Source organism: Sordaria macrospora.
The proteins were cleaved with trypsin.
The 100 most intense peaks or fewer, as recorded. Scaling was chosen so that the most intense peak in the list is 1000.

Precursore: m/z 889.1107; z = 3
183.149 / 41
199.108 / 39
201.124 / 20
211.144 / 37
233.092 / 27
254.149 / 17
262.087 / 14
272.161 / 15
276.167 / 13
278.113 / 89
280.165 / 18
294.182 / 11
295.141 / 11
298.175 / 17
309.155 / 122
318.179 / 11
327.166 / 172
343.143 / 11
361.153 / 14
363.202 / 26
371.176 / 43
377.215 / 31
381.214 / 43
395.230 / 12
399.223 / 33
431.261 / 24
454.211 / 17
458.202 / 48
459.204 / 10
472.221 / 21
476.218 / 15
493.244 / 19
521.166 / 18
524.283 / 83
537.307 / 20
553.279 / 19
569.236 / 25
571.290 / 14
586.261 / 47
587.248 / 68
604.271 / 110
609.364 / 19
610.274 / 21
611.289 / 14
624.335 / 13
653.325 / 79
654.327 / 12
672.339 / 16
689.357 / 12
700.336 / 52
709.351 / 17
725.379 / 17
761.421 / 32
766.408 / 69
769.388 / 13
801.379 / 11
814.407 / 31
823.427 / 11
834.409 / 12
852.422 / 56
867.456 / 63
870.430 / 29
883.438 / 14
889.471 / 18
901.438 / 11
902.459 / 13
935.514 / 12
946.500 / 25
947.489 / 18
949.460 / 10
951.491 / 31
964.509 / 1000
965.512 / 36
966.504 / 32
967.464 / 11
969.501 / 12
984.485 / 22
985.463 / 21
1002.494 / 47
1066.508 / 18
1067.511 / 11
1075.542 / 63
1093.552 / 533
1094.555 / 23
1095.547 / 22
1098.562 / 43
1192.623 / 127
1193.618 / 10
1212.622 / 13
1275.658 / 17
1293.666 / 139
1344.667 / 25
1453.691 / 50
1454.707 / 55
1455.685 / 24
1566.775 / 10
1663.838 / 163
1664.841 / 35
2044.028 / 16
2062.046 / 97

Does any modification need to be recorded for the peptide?
Yes: carbamidomethylation on C12.

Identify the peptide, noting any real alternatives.
#1 YNPTQPLSTPLC(cam)TVEPTLEFTTR, 0.99

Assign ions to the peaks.
y2+: 276.167
y3+: 377.215
y4+: 524.283
y5+: 653.325
y5++: 327.166
y6+: 766.408
y7+: 867.456
y8+: 964.509
y9+: 1093.552
y10+: 1192.623
y11+: 1293.666
y12+: 1453.691
y13+: 1566.775
y14+: 1663.838
y18+: 2062.046
b2+: 278.113
b4+: 476.218
b5+: 604.271
b7+: 814.407
b8+: 901.438
b9+: 1002.494
b11+: 1212.622
y8-H2O+: 946.500
y8-NH3+: 947.489
y9-H2O+: 1075.542
y11-H2O+: 1275.658
y14-H2O++: 823.427
y18-H2O+: 2044.028
b4-H2O+: 458.202
b5-H2O+: 586.261
b5-NH3+: 587.248
b9-H2O+: 984.485
b9-NH3+: 985.463
b13-H2O+: 1455.685
parent-NH3+++: 883.438
int PL-CO: 183.149
int PT: 199.108
int PL: 211.144
int C(cam)T: 262.087
int PLS-H2O: 280.165
int PLS: 298.175
int C(cam)TV-H2O: 343.143
int C(cam)TV: 361.153
int PLC(cam): 371.176
int PLST: 399.223
int TPLC(cam): 472.221
int PTQPL: 537.307
int PLC(cam)TV: 571.290
int PLSTPL: 609.364
int PTQPLS: 624.335
int PLC(cam)TVE: 700.336
b4-H2O+ M+1: 459.204
y5+ M+1: 654.327
y8+ M+1: 965.512
y9+ M+1: 1094.555
y10+ M+1: 1193.618
y14+ M+1: 1664.841
Probable co-eluting peptide: LSAIYGGTYMLNTNVDELVYENGK (3+), giving b2+ 201.124, b3+ 272.161, y3+ 318.179, y6+ 709.351, y9+ 1066.508